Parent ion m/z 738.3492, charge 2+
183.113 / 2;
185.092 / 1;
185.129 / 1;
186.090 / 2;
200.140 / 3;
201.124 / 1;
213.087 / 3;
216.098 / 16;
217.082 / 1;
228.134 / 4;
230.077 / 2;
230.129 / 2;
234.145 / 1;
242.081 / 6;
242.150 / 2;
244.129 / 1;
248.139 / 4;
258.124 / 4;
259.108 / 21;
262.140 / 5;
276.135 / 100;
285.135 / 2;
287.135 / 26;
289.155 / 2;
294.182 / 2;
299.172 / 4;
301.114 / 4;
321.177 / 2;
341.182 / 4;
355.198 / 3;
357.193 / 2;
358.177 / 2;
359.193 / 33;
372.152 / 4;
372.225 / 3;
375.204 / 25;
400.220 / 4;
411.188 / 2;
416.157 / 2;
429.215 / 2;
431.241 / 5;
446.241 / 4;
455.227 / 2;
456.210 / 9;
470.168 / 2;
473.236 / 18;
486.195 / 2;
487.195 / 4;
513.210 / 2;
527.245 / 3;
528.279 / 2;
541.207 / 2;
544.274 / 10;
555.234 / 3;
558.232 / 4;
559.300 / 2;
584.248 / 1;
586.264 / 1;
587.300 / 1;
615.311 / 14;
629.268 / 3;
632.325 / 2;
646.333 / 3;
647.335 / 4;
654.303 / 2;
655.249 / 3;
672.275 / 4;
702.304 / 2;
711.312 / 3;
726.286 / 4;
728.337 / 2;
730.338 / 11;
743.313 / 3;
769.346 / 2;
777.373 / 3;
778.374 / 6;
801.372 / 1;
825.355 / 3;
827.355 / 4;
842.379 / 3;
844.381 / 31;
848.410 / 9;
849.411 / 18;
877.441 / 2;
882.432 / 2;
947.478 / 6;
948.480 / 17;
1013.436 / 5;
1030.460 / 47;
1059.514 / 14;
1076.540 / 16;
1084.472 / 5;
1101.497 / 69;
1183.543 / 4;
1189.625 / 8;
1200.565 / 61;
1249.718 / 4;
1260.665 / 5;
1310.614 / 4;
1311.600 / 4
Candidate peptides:
#1 FQVAWNDAANPDK (99%)
Share of listed intensity explained: 67%
Source protein: Acetyl-CoA carboxylase (ACC1, Q00955)
Residues: 1639-1651
Taxon: Saccharomyces cerevisiae
Peptide ends: one end was not made by the enzyme
Order not shown by the fragments: F1-Q2, D12-K13
Fragment ions: 185.09 is int. PD-28 | 200.14 is int. QV-28 | 213.09 is int. PD | 228.13 is int. QV | 230.08 is int. ND | 244.13 is y2-18 | 248.14 is a2 | 258.12 is b2-18 | 259.11 is b2-17 | 262.14 is y2 | 276.14 is b2 | 299.17 is int. QVA | 301.11 is int. NDA | 341.18 is y3-18 | 357.19 is b3-18 | 358.18 is b3-17 | 359.19 is y3 | 372.15 is int. NDAA | 375.20 is b3 | 416.16 is int. WND | 429.22 is b4-17 | 446.24 is b4 | 455.23 is y4-18 | 456.21 is y4-17 | 473.24 is y4 | 487.20 is int. AWND | 527.25 is y5-17 | 544.27 is y5 | 615.31 is y6 | 632.33 is b5 | 730.34 is y7 | 827.36 is y8-17 | 844.38 is y8 | 1013.44 is y9-17 | 1030.46 is y9 | 1084.47 is y10-17 | 1101.50 is y10 | 1183.54 is y11-17 | 1200.57 is y11 | 1310.61 is y12-18

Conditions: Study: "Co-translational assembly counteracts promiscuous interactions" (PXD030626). Derived from Saccharomyces cerevisiae. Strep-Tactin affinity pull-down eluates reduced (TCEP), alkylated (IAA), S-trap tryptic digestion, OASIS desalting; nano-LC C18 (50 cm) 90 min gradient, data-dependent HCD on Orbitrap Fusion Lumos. Sample conditions: material: affinity pull-down eluate. enzyme=trypsin. The experiment used Orbitrap Fusion Lumos as its mass spectrometer. The software merged each recognised isotope cluster into one peak at charge 1.